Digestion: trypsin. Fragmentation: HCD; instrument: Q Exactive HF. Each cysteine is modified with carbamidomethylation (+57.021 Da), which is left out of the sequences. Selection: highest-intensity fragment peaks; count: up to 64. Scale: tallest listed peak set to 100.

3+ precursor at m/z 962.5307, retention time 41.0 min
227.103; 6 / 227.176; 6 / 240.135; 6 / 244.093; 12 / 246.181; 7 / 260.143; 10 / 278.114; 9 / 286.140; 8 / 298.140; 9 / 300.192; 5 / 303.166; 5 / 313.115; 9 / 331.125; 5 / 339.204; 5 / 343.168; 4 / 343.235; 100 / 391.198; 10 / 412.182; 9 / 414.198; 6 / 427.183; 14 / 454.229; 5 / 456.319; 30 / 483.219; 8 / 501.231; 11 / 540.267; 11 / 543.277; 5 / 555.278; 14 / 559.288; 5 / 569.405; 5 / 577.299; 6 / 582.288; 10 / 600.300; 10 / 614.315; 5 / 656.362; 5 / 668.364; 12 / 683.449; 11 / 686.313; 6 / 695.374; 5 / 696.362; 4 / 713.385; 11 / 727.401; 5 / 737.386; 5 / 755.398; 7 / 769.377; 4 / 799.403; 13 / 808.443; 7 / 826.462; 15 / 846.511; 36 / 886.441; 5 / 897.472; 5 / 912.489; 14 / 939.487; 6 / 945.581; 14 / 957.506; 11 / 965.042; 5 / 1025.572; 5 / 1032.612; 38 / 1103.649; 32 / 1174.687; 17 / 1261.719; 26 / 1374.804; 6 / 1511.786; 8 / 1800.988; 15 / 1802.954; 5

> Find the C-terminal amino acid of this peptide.
Lysine, written K.

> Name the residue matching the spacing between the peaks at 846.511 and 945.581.
Peak-to-peak difference 99.070; matches valine (V), residue mass 99.068.

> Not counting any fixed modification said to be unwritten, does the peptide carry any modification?
No, none.

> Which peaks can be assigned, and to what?
246.181 is y(2) +VK, 343.235 is y(3) +P, 456.319 is y(4) +L, 569.405 is y(5) +L, 683.449 is y(6) +N, 846.511 is y(7) +Y, 945.581 is y(8) +V, 1032.612 is y(9) +S, 1103.649 is y(10) +A, 1174.687 is y(11) +A, 1261.719 is y(12) +S, 1374.804 is y(13) +L, 1800.988 is y(17), 965.042 is y(18)²⁺ +K, 286.140 is b(3) +AVD, 414.198 is b(4) +Q, 501.231 is b(5) +S, 600.300 is b(6) +V, 713.385 is b(7) +L, 826.462 is b(8) +L, 957.506 is b(9) +M, 1511.786 is b(14), 483.219 is b(5)-H2O, 582.288 is b(6)-H2O, 695.374 is b(7)-H2O, 696.362 is b(7)-NH3, 227.103 is int. PE, 227.176 is int. LL, 244.093 is int. DQ, 260.143 is int. MK, 278.114 is int. YN, 298.140 is int. PEA, 300.192 is int. SVL, 313.115 is int. DQS-H2O, 331.125 is int. DQS, 391.198 is int. YNL, 427.183 is int. PEAE, 540.267 is int. PEAEL

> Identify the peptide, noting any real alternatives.
AVDQSVLLMKPEAELSAASVYNLLPVK
Match confidence: 99%

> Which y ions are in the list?
y2, y3, y4, y5, y6, y7, y8, y9, y10, y11, y12, y13, y17 and y18.

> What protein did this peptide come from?
Alpha-2-macroglobulin (A2M, A0A452R4E0, Ursus americanus), residues 621 to 647 (not unique: other genes encoding it, 2).

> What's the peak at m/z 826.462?
The ion at m/z 826.462 is b(8), corresponding to the first 8 residues (AVDQSVLL), charge 1+.